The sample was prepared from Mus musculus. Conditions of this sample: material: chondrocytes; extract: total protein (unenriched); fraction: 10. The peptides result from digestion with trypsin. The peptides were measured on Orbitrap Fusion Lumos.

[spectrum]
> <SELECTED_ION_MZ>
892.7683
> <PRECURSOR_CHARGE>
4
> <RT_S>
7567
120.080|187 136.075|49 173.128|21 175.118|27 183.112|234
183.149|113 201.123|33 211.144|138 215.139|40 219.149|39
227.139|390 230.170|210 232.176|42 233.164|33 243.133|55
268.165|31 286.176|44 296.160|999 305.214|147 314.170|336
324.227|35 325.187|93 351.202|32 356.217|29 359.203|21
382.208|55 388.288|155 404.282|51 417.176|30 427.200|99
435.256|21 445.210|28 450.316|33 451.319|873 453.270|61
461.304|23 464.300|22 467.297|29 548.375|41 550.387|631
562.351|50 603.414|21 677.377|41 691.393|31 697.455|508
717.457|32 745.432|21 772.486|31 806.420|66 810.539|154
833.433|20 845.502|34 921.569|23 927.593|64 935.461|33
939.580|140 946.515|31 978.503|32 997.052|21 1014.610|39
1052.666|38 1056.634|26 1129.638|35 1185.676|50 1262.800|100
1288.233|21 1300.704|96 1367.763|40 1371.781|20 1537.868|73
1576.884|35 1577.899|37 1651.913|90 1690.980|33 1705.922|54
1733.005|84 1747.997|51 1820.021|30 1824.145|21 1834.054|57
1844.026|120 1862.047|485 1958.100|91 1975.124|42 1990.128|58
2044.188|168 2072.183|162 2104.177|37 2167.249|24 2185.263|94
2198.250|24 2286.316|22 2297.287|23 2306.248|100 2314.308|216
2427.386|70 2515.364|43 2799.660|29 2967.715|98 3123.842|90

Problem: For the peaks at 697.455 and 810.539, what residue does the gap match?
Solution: Measured gap 113.084 versus residue mass 113.084: a match to leucine or isoleucine (L/I).

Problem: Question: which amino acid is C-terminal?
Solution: Lysine [K].

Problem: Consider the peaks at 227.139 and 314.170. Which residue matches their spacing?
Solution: A gap of 87.031 fits serine (S), residue mass 87.032.

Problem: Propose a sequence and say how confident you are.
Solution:
  [Acetyl]-ALSMPLNGLK[TMTpro]EEDK[TMTpro]EPLIELFVK[TMTpro]: 99%

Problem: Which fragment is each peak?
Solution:
ion	m/z
immonium F	120.08
int(LS-CO)	173.13
int(LS-H2O)	183.11
int(PL-CO)	183.15
int(LS)	201.12
int(PL)	211.14
int(IE-CO)	215.14
b(2)	227.14
int(IE)	243.13
a(3)	286.18
b(3)-H2O	296.16
cleaved tag	305.21
b(3)	314.17
int(PLI)	324.23
int(PLN)	325.19
int(LIE)	356.22
int(PLNG)	382.21
b(4)-H2O	427.20
b(4)	445.21
y(1)	451.32
int(EPLI)	453.27
y(2)	550.39
int(K[TMTpro]E)	562.35
int(GLK[TMTpro])	603.41
int(EDK[TMTpro])	677.38
int(K[TMTpro]EE)	691.39
y(3)	697.46
int(NGLK[TMTpro])	717.46
int(K[TMTpro]EPL)	772.49
int(K[TMTpro]EED)	806.42
y(4)	810.54
y(5)-H2O	921.57
int(PLNGLK[TMTpro])	927.59
y(5)	939.58
y(6)	1052.67
y(8)	1262.80
y(10)	1824.15
b(15)	2306.25
y(16)	2799.66
y(19)	3123.84

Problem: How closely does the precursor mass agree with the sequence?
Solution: Using the theoretical m/z of 892.7687, one obtains an error of -0.4 ppm.

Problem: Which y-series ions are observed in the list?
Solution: y1, y2, y3, y4, y5, y6, y8, y10, y16 and y19.

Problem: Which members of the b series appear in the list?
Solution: b2, b3, b4 and b15.

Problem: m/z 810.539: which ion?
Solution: What appears at m/z 810.539 is y(4), namely the last 4 residues (LFVK), charge 1+.